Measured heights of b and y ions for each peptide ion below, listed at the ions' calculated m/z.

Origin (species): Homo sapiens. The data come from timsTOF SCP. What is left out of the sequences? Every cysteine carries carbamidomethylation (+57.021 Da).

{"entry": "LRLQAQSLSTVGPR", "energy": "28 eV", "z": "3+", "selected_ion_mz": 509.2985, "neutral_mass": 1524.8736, "masses": [256.171,270.192,291.690,329.193,355.719,383.277,399.235,428.262,511.335,529.309,582.372,616.341,710.431,729.425,797.463,816.457,910.547,944.516], "heights": [74.51,40.87,57.23,40.87,59.62,39.89,71.63,68.75,46.14,73.54,73.10,100.00,32.69,36.06,60.60,27.88,61.52,27.39], "assignment": ["b4++","b2","b5++","y3","b6++","b3","b7++","y4","b4","y5","b5","y6","b6","y7","b7","y8","b8","y9"]}

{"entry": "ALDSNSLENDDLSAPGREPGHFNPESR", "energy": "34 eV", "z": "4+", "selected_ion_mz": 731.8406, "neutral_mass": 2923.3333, "masses": [262.151,300.155,387.187,443.712,488.246,501.230,520.749,585.270,588.262,602.289,740.358,749.358,819.393,875.935,886.417,933.448,991.458,1040.491,1047.983,1112.504,1169.046,1169.533,1174.486], "heights": [34.96,35.38,47.97,32.52,35.77,100.00,75.59,13.42,24.39,21.95,76.03,37.79,45.12,35.38,19.10,39.01,43.51,35.38,35.77,30.49,4.88,21.95,24.39], "assignment": ["y2","b3","b4","y7++","y4","b5","y9++","y10++","b6","y5","y13++","y6","y15++","y16++","y7","y17++","b19++","y9","y19++","y20++","y21++","y10","b11"]}

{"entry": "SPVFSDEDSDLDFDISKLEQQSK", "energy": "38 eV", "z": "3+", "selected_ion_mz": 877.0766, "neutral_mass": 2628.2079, "masses": [284.160,362.203,431.229,474.261,633.288,732.389,762.330,833.420,860.484,876.936,947.516,1056.484,1100.000,1173.535], "heights": [61.08,100.00,61.96,76.12,69.04,29.20,36.28,68.16,75.24,62.84,52.20,69.04,52.20,89.40], "assignment": ["b3","y3","b4","y8++","b6","y6","b7","y14++","y7","y15++","y8","y18++","y19++","y20++"]}

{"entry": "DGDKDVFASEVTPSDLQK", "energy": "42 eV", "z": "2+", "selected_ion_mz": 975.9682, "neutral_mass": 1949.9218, "masses": [388.255,416.178,531.205,630.273,687.367,777.341,788.415,848.378,1174.595,1321.663], "heights": [82.37,46.22,69.73,73.93,100.00,59.67,84.03,31.10,51.27,8.40], "assignment": ["y3","b4","b5","b6","y6","b7","y7","b8","y11","y12"]}

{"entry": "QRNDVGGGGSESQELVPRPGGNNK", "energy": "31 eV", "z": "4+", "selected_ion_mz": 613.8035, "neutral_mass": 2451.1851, "masses": [399.210,420.228,421.199,469.762,514.237,526.304,590.825,613.305,654.855,670.327,698.371,762.892,784.370,839.448,841.391,891.940,920.451,928.423,938.517], "heights": [58.35,45.83,78.47,65.97,66.65,63.87,82.62,33.33,64.60,60.40,79.88,50.68,31.93,45.14,29.86,56.93,100.00,62.50,35.42], "assignment": ["b3","y8++","b9++","y9++","b4","y10++","y11++","b5","y12++","b6","y13++","y14++","b8","y8","b9","y18++","y19++","b10","y9"]}

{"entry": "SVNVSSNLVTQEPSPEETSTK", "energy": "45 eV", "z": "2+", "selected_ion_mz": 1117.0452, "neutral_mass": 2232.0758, "masses": [248.160,301.151,801.410,975.463,1104.505,1333.612], "heights": [5.36,100.00,36.30,5.36,32.74,30.35], "assignment": ["y2","b3","b8","y9","y10","y12"]}

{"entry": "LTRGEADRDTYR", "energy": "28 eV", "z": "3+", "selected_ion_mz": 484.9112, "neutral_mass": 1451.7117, "masses": [279.156,338.182,355.683,371.240,413.196,428.262,439.230,448.715,450.238,507.752,513.236,541.747,554.257,557.304,558.276,619.797,628.341,639.807,670.321,743.368], "heights": [17.99,24.68,100.00,14.01,16.11,19.04,37.87,22.18,26.98,47.07,31.37,22.80,34.52,18.20,49.78,21.96,19.87,22.39,1.88,19.67], "assignment": ["b5++","y2","y5++","b3","y6++","b4","y3","y7++","b8++","b9++","y8++","y9++","y4","b5","b10++","y10++","b6","b11++","y11++","b7"]}

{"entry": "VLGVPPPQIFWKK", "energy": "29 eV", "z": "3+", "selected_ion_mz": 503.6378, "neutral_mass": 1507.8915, "masses": [270.181,275.208,369.250,461.287,466.302,473.779,522.305,563.355,570.832,620.366,849.498,946.551,1043.604,1140.656], "heights": [46.29,40.19,14.84,21.84,22.71,51.07,100.00,31.45,44.97,44.53,32.74,19.21,24.02,9.61], "assignment": ["b3","y2","b4","y3","b5","y7++","y8++","b6","y9++","y10++","y6","y7","y8","y9"]}

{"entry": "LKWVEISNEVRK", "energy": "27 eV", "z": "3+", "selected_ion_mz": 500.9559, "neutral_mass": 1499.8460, "masses": [366.704,402.282,423.246,487.767,527.334,537.301,630.341,645.368,656.377,694.388,732.400,845.484,974.527,1259.674], "heights": [80.42,63.04,62.30,65.92,51.46,100.00,47.09,34.06,56.54,15.94,53.61,47.83,36.23,16.66], "assignment": ["y6++","y3","y7++","y8++","b4","y9++","y10++","y5","b5","y11++","y6","y7","y8","y10"]}